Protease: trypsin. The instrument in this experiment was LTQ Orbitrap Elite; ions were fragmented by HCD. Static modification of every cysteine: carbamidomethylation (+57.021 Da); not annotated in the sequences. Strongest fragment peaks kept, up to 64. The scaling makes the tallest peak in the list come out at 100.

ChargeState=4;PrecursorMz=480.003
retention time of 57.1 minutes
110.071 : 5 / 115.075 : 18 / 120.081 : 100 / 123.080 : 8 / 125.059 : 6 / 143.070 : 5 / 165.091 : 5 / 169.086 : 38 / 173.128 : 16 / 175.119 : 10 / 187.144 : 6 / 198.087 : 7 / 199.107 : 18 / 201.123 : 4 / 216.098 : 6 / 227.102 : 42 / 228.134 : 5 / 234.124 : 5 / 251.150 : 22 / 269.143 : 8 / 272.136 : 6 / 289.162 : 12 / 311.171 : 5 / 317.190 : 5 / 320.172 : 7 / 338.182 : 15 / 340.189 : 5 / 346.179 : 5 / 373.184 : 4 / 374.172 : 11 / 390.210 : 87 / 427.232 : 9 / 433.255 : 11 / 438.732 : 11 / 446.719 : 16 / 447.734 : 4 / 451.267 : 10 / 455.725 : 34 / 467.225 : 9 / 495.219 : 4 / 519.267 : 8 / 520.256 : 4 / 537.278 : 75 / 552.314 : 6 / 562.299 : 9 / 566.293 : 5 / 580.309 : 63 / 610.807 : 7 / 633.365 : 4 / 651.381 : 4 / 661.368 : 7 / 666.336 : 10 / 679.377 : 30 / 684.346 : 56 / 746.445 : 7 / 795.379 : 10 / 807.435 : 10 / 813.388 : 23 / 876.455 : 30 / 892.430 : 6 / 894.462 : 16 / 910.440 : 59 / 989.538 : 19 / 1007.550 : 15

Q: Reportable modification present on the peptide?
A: No, none to report.

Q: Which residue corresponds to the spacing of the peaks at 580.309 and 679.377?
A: Gap 99.068: valine (V), residue mass 99.068.

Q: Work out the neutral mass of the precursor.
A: Result 1915.983 Da; calc: (m/z − 1.00728) × 4.

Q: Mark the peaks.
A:
imm. H 110.071
imm. F 120.081
int SI-CO 173.128
y_1 175.119
int QS-H2O 198.087
int PE-CO 199.107
int SI 201.123
int QS 216.098
int PE 227.102
int VQ 228.134
b_2 251.150
y_4²⁺ 269.143
y_2-NH3 272.136
y_2 289.162
b_3-H2O 320.172
b_3 338.182
b_6²⁺ 340.189
y_3-NH3 373.184
int PEF 374.172
y_3 390.210
b_4-H2O 433.255
b_8-H2O²⁺ 438.732
y_7-H2O²⁺ 446.719
b_8²⁺ 447.734
b_4 451.267
y_7²⁺ 455.725
int HSIE 467.225
y_4-H2O 519.267
y_4-NH3 520.256
y_4 537.278
a_5 552.314
b_5-H2O 562.299
b_5 580.309
y_10-H2O²⁺ 610.807
a_6 651.381
b_6-H2O 661.368
y_5-H2O 666.336
b_6 679.377
y_5 684.346
y_6-H2O 795.379
b_7 807.435
y_6 813.388
b_8-H2O 876.455
y_7-H2O 892.430
b_8 894.462
y_7 910.440
b_9-H2O 989.538
b_9 1007.550

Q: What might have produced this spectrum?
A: IHSIEVQSLPEFFTNR
Confidence: 0.99

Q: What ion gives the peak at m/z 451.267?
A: The ion at m/z 451.267 is b_4, corresponding to the first 4 residues (IHSI), charge 1+.

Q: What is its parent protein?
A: SWI/SNF complex subunit SWI3 (SWI3, P32591), residues 319 to 334.

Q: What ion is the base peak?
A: mz=120.081; ion=imm. F; description=the immonium ion of phenylalanine

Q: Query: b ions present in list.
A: b2, b3, b4, b5, b6, b7, b8 and b9.